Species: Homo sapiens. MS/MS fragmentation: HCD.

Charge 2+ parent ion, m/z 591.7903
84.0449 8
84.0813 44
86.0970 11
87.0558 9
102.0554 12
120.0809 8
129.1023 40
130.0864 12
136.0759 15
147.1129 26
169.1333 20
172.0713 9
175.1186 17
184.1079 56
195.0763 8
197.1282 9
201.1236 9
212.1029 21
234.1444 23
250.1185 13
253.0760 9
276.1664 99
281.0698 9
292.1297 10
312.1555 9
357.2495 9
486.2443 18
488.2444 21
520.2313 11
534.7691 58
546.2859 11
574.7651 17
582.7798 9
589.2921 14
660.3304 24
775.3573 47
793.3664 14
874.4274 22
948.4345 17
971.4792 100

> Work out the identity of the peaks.
a1 at 87.06, internal PV-CO at 169.13, y1 at 175.12, a2 at 184.11, b2-NH3 at 195.08, internal PV at 197.13, b2 at 212.10, y2 at 276.17, b3-NH3 at 292.13, internal PVD at 312.16, y9 2+ at 486.24, y4 at 488.24, y10 2+ at 534.77, precursor-H2O 2+ at 582.78, y5 at 589.29, y6 at 660.33, y7 at 775.36, y8 at 874.43, y9 at 971.48

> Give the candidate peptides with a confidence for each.
NPPVDATPDTR
Probability: 99%

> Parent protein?
DDB1- and CUL4-associated factor 11 (DCAF11, Q8TEB1), residues 92 to 102.

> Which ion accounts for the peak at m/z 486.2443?
Peak m/z 486.2443 -> y9 2+: the last 9 residues (PVDATPDTR), charge 2+.

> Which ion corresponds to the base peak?
The identity of the m/z 971.4792 peak is y9: the last 9 residues (PVDATPDTR), charge 1+.

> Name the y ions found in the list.
y1, y2, y4, y5, y6, y7, y8, y9 and y10.